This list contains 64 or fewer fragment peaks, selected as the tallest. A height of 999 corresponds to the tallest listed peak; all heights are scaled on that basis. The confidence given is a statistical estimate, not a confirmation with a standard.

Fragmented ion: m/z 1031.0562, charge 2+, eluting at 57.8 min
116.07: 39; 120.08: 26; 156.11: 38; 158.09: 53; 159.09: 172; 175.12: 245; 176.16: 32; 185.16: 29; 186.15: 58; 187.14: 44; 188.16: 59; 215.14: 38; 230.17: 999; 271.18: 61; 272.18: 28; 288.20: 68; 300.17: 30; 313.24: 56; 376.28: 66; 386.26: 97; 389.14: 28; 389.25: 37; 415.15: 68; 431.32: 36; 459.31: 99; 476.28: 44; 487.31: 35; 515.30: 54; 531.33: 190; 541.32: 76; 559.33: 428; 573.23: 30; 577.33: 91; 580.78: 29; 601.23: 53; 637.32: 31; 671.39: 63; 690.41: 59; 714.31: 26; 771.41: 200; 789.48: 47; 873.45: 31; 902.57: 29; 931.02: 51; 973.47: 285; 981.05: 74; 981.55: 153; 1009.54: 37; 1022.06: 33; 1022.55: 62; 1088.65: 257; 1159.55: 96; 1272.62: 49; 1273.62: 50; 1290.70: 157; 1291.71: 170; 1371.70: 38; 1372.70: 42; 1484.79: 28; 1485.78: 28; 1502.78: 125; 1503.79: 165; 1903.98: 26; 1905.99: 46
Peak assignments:
ion	m/z
y1-NH3	158.09
imm(W)	159.09
y1	175.12
int. IT-CO	187.14
int. IT	215.14
whole tag	230.17
y2-NH3	271.18
int. WI-CO	272.18
y2	288.20
int. WI	300.17
int. SDW	389.14
y3	389.25
int. PDSD	415.15
y4	476.28
a2	531.33
b2-H2O	541.32
b2	559.33
y5	577.33
int. PDSDW	601.23
y6	690.41
int. PDSDWI	714.31
b4	771.41
y7	789.48
y8	902.57
b6	973.47
precursor-H2O^2	1022.06
precursor-NH3^2	1022.55
y9	1088.65
b7	1159.55
b8	1272.62
b8 13C	1273.62
y11	1290.70
y11 13C	1291.71
b9	1371.70
b9 13C	1372.70
b10	1484.79
b10 13C	1485.78
y13	1502.78
y13 13C	1503.79
Ranked matches: {"(+229.16)-TK(+100.02)PDSDWIVITSTLR": 0.90}
Mods: a TMT 6/10/11-plex tag on the N-terminus and succinylation on K2 | Elemental formula: C89[13C]4H150N21[15N]O30 | Intensity explained: 78% | Protein: Titin (Ttn, A2ASS6) | Measured neutral mass: 2060.098 Da

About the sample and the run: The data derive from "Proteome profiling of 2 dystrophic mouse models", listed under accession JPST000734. The sample originates from Mus musculus. Experimental condition: strain: C57BL/6 background; material: tibialis anterior muscle; health: mixed: healthy and Duchenne muscular dystrophy models; time: 16 weeks of age; multiplexed genotypes: wild type, mdx, mdx52 (3 mice each); fraction: IEF fraction 16. Proteins were digested with trypsin. Data were collected with HCD fragmentation on Q Exactive.